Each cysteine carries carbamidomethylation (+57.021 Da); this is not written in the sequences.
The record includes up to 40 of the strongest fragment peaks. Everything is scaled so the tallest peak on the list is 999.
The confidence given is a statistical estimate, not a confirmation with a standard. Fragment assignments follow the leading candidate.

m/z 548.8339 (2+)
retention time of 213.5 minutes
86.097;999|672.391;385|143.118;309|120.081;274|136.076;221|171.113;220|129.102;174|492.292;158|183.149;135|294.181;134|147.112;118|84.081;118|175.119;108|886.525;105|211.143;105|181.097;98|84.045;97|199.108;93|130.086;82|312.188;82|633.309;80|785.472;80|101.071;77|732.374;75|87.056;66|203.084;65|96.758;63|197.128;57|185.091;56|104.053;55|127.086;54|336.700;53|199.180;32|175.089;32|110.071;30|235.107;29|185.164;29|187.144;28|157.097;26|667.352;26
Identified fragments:
y1 +K	147.112
y6	672.391
y6²⁺	336.700
y7 +L	785.472
y8 +T	886.525
y9²⁺ +P	492.292
b2 +LP	211.143
b3 +T	312.188
y1-H2O	129.102
y1-NH3	130.086
b3-H2O	294.181
a2	183.149
internal PT-CO	171.113
internal PT-H2O	181.097
internal PT	199.108
imm E-H2O	84.045
imm K-NH3	84.081
imm L/I	86.097
Interpretation: LPTLPESVLK
Posterior probability: 99%
Theoretical neutral mass: 1095.6540 Da
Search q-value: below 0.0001
Source protein: Large ribosomal subunit protein uL30 (TRIADDRAFT_36785, B3SD15)
Neutral mass: 1095.653 Da
Stretches of unproven order: P5-L9

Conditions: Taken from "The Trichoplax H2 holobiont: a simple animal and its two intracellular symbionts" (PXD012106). This sample is of Trichoplax sp. H2 origin. Experimental condition: material: whole animals. Cleavage enzyme: trypsin. Recorded with HCD fragmentation (instrument: Q Exactive).